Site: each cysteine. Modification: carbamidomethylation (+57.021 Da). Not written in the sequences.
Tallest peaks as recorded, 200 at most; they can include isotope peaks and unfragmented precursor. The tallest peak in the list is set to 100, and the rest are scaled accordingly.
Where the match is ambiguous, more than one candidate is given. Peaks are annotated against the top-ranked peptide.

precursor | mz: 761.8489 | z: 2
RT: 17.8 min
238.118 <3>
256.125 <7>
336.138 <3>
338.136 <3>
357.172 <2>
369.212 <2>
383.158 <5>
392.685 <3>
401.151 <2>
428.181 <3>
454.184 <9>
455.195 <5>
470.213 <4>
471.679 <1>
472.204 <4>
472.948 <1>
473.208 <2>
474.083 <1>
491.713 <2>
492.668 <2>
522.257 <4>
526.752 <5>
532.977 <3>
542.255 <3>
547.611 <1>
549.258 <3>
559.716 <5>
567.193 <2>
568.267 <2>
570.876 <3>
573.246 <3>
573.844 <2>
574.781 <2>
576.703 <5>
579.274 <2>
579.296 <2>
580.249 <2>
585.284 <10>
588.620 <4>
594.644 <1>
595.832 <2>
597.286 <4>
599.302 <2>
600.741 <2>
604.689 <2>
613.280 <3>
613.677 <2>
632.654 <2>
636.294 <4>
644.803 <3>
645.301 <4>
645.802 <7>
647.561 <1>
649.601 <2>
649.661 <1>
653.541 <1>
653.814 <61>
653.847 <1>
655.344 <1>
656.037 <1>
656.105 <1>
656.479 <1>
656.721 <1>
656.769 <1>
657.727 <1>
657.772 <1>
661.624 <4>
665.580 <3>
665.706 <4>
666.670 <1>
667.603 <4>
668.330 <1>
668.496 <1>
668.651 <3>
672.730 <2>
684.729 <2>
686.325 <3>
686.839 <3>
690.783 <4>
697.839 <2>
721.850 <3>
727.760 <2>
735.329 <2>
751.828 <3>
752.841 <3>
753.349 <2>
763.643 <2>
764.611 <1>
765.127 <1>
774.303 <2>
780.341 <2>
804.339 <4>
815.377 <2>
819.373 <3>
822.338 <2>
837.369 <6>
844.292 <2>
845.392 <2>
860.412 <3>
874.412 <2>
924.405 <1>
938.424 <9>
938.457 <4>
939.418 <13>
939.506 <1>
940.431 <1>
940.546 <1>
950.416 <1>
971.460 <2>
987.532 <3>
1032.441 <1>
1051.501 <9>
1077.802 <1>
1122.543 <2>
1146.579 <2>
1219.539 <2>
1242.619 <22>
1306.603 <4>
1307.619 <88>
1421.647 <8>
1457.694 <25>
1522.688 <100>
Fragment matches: 238.118 [int. PSA-H2O] | 256.125 [int. PSA] | 369.212 [int. PSAL] | 383.158 [b4-H2O] | 454.184 [b5-H2O] | 472.204 [b5] | 473.208 [b5 isotope] | 579.296 [y4] | 585.284 [b6] | 599.302 [int. PSALTE] | 644.803 [y11-H2O²⁺] | 645.301 [y11-NH3²⁺] | 653.814 [y11²⁺] | 668.330 [b7-H2O] | 686.325 [b7] | 752.841 [p-H2O²⁺] | 753.349 [p-H2O²⁺ isotope] | 815.377 [b8] | 819.373 [y6-H2O] | 837.369 [y6] | 938.424 [y7] | 1051.501 [y8] | 1122.543 [y9] | 1242.619 [y11-CH4SO] | 1306.603 [y11] | 1421.647 [y12] | 1522.688 [p]
Sequence: TDPSALTEEEM(ox)RK [0.99]
PTMs: oxidation on M11 | Intensity explained: 46% | From protein: Monofunctional C1-tetrahydrofolate synthase, mitochondrial (MTHFD1L, Q0VCR7) | Location: 545-557 | Taxon: Bos taurus

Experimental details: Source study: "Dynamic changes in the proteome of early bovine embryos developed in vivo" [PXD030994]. The origin of the sample is Bos taurus. Enzyme used for proteolysis: trypsin. The measurements were made on timsTOF Pro.